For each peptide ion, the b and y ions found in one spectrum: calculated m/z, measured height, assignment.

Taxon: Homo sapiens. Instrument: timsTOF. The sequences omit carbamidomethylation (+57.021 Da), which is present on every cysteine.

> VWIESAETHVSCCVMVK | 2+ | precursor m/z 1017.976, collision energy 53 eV
BEGIN PEAKS
286.15,80 b2
377.22,100 y3
399.24,55 b3
528.28,22 b4
636.32,31 y5
815.39,23 b7
883.38,68 y7
916.44,54 b8
1119.51,67 y9
1220.56,39 y10
1239.60,26 b11
END PEAKS

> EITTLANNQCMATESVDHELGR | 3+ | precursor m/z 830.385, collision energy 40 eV
BEGIN PEAKS
243.13,5 b2
344.18,16 b3
345.22,15 y3
445.23,35 b4
474.27,33 y4
558.31,21 b5
607.29,37 y11 2+
611.33,9 y5
629.35,13 b6
672.81,27 y12 2+
726.35,54 y6
743.39,4 b7
752.83,36 y13 2+
816.86,19 y14 2+
825.42,45 y7
857.44,28 b8
873.88,16 y15 2+
912.45,30 y8
930.90,100 y16 2+
966.42,52 y17 2+
985.49,30 b9
1022.96,60 y18 2+
1073.49,31 y19 2+
1124.01,19 y20 2+
1142.54,16 y10
1344.62,21 y12
1504.65,20 y13
END PEAKS

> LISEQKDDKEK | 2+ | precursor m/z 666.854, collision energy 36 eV
BEGIN PEAKS
404.25,56 y3
443.25,27 b4
519.28,54 y4
634.30,37 y5
762.40,45 y6
890.46,100 y7
929.46,49 b8
1019.50,22 y8
1057.55,38 b9
1106.53,78 y9
END PEAKS

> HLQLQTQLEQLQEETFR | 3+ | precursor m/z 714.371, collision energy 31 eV
BEGIN PEAKS
310.68,70 b5 2+
322.19,50 y2
379.21,48 b3
423.24,40 y3
461.74,33 y7 2+
481.77,32 b8 2+
492.29,5 b4
546.30,100 b9 2+
552.28,41 y4
610.33,56 b10 2+
620.35,33 b5
666.87,61 b11 2+
681.32,33 y5
721.40,14 b6
809.38,46 y6
849.46,58 b7
922.46,13 y7
962.54,64 b8
1050.52,16 y8
1091.58,27 b9
1179.56,39 y9
1219.64,5 b10
END PEAKS